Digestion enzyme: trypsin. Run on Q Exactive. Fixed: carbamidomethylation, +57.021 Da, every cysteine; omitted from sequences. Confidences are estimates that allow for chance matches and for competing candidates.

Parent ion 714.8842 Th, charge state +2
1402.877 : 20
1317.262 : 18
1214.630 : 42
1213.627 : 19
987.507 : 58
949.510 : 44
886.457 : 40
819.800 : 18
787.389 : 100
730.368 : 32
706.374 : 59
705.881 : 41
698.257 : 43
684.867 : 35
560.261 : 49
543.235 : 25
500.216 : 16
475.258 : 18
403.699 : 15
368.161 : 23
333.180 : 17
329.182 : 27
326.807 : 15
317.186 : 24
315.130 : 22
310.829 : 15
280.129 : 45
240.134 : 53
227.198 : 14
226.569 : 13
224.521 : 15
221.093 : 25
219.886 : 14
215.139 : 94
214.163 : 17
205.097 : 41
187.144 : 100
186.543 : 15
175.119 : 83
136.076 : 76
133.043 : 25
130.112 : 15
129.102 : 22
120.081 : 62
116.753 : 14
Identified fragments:
175.119	y1+
560.261	y4+
730.368	y6+
787.389	y7+
886.457	y8+
987.507	y9+
329.182	b4+
543.235	y4-NH3+
240.134	b3-H2O+
705.881	prec-H2O++
706.374	prec-NH3++
133.043	Imm-C(cam)
Rank 1: GTVAITVGGLPCQR [very strong, 99%]
Mods: only the fixed ones; Elemental formula: C60H105N19O19S; Calculated mass: 1427.7555 Da; Mass error: -1.1 ppm; Matched intensity: 37%; Backbone bonds with an ion: 7 of 13; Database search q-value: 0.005; Observed mass: 1427.754 Da; Order taken from the database: G1-A4, G9-L10, P11-Q13